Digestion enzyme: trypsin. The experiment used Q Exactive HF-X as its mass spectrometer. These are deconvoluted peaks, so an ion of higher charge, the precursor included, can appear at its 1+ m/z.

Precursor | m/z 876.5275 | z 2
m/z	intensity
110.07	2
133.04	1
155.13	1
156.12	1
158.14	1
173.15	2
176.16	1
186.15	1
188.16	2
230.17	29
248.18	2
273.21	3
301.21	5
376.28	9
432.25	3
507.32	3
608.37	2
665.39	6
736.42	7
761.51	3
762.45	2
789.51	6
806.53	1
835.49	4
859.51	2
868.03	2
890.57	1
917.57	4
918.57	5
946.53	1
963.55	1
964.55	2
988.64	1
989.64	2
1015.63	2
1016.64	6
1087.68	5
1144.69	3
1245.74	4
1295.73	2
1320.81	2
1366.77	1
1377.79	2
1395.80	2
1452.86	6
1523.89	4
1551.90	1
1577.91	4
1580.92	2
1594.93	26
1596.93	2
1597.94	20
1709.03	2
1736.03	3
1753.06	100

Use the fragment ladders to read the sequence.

Precursor record: m/z 876.5275 | charge 2+ | neutral mass 1751.040 Da.

With water plus a proton (19.018) as the starting point, the y ladder from the C-terminus reads:
y1 376.28: +357.26 = K(+229.16)
y2 507.32: +131.04 = M
y3 608.37: +101.05 = T
y4 665.39: +57.02 = G
y5 736.42: +71.03 = A
y6 835.49: +99.07 = V
y7 963.55: +128.06 = Q
y8 1320.81: +357.26 = K(+229.16)
The whole peptide (MH+) lies 431.24 above the last y ion, matching a gap that may be A + M, or D + S, after taking off the terminal +229.16 (this step gives no order)

With a proton (1.007) as the starting point, the b ladder from the N-terminus reads:
b1 301.21: +300.20 = A with the terminal +229.16
b2 432.25: +131.04 = M
b3 789.51: +357.26 = K(+229.16)
b4 917.57: +128.06 = Q
b5 1016.64: +99.07 = V
b6 1087.68: +71.04 = A
b7 1144.69: +57.01 = G
b8 1245.74: +101.05 = T
Final b -> MH+ less water: 488.30 = a gap that may be K(+229.16) + M (this step gives no order)

The peptide (tmt)-AMK(tmt)QVAGTMK(tmt) is the match, with a theoretical mass of 1751.041 Da.

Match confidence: 0.99
Peak labels:
  230.17 tag ion
  273.21 a(1)
  301.21 b(1)
  376.28 y(1)
  432.25 b(2)
  507.32 y(2)
  608.37 y(3)
  665.39 y(4)
  736.42 y(5)
  761.51 a(3)
  789.51 b(3)
  835.49 y(6)
  917.57 b(4)
  946.53 y(7)-NH3
  963.55 y(7)
  988.64 a(5)
  1016.64 b(5)
  1087.68 b(6)
  1144.69 b(7)
  1245.74 b(8)
  1320.81 y(8)